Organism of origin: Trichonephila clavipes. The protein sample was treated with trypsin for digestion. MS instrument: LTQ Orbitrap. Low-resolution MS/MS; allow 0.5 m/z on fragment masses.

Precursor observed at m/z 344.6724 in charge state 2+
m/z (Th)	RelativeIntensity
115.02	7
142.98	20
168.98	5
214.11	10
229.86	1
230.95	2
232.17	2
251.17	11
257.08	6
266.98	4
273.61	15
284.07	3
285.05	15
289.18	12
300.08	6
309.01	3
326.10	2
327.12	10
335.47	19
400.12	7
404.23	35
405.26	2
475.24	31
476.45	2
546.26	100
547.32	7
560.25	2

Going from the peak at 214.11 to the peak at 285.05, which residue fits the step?
The match is alanine (A): gap 70.94, residue mass 71.04.

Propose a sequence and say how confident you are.
AAAADGGR
Match confidence: 99%

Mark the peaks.
m/z 115.02: a2
m/z 142.98: b2
m/z 214.11: b3
m/z 232.17: y2
m/z 257.08: a4
m/z 273.61: y6++
m/z 285.05: b4
m/z 289.18: y3
m/z 335.47: precursor-H2O++
m/z 400.12: b5
m/z 404.23: y4
m/z 405.26: y4 iso1
m/z 475.24: y5
m/z 546.26: y6
m/z 547.32: y6 iso1

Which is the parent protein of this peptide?
Major ampullate spidroin 3B variant 3 (MaSp3B3, A0A8X6WIM3), residues 230 to 237; it is shared, with other genes numbering 3.

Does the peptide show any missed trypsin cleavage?
No site was missed.

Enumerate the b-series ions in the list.
b2, b3, b4 and b5.

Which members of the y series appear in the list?
y2, y3, y4, y5 and y6.